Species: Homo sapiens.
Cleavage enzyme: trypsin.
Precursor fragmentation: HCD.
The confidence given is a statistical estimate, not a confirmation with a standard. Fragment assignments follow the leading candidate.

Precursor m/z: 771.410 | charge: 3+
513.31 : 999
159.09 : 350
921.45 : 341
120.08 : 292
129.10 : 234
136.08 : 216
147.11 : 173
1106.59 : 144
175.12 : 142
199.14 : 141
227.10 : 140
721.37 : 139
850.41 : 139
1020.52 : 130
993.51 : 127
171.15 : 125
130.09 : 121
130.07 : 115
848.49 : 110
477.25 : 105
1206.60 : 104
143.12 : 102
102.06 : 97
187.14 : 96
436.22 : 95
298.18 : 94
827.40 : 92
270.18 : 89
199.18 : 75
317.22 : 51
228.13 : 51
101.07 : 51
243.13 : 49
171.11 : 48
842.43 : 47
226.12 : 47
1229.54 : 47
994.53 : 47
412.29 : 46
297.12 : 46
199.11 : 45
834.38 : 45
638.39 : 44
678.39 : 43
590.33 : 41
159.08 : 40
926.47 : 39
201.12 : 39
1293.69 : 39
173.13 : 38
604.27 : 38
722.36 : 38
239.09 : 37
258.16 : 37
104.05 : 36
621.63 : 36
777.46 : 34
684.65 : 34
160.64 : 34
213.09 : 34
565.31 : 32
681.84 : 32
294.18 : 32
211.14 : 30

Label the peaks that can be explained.
102.06 -> imm. E, 104.05 -> imm. M, 129.10 -> y1-H2O, 130.09 -> y1-NH3, 147.11 -> y1, 159.09 -> imm. W, 211.14 -> b2-NH3, 317.22 -> y3, 412.29 -> b4, 477.25 -> y4, 590.33 -> y5, 638.39 -> b6, 721.37 -> y6, 850.41 -> y7, 921.45 -> y8, 993.51 -> b9, 1020.52 -> y9, 1106.59 -> b10, 1206.60 -> y10

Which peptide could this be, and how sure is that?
{"KVLAPEPEEIWVAEMLC(+57.02)GLK": "90%"}

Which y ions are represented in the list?
y1, y3, y4, y5, y6, y7, y8, y9 and y10.

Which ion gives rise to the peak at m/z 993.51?
The peak at m/z 993.51 comes from b9, that is, the first 9 residues (KVLAPEPEE), charge 1+.

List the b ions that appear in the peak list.
b4, b6, b9 and b10.